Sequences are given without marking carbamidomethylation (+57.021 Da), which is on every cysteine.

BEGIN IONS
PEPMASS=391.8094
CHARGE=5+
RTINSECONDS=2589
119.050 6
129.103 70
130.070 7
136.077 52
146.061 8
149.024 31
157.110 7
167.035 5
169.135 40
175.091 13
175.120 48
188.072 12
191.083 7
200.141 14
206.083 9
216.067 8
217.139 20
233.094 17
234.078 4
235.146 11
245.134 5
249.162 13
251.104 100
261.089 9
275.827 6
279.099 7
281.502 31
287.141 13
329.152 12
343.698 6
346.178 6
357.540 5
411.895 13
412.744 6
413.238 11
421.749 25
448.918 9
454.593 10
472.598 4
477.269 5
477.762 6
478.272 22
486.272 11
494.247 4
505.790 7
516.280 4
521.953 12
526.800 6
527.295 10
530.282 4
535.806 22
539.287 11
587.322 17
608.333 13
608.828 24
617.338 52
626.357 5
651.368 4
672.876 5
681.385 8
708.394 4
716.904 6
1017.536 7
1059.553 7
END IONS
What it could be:
1) DYIMAKYVEHRFARR	almost certain, 99%
Elemental formula: C88H135N27O22S | Precursor error: +5.6 ppm | Intensity explained: 59% | Organism: Homo sapiens | Neutral mass: 1954.011 Da | Order not shown by the fragments: D1-Y2, H10-R14
Marked peaks:
| m/z | ion |
|---|---|
| 175.120 | y1 |
| 421.749 | y6^2 |
| 281.502 | y6^3 |
| 486.272 | y7^2 |
| 535.806 | y8^2 |
| 357.540 | y8^3 |
| 617.338 | y9^2 |
| 411.895 | y9^3 |
| 681.385 | y10^2 |
| 454.593 | y10^3 |
| 716.904 | y11^2 |
| 478.272 | y11^3 |
| 521.953 | y12^3 |
| 279.099 | b2 |
| 157.110 | y1-H2O |
| 413.238 | y6-NH3^2 |
| 477.269 | y7-H2O^2 |
| 477.762 | y7-NH3^2 |
| 526.800 | y8-H2O^2 |
| 527.295 | y8-NH3^2 |
| 608.333 | y9-H2O^2 |
| 608.828 | y9-NH3^2 |
| 672.876 | y10-NH3^2 |
| 708.394 | y11-NH3^2 |
| 261.089 | b2-H2O |
| 251.104 | a2 |
| 200.141 | int. AK |
| 217.139 | int. IM-CO |
| 245.134 | int. IM |
| 494.247 | int. MAKY |
| 136.077 | immonium Y |

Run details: Sample: Homo sapiens. Protease for the digest: trypsin. The technique used to fragment the peptides was HCD.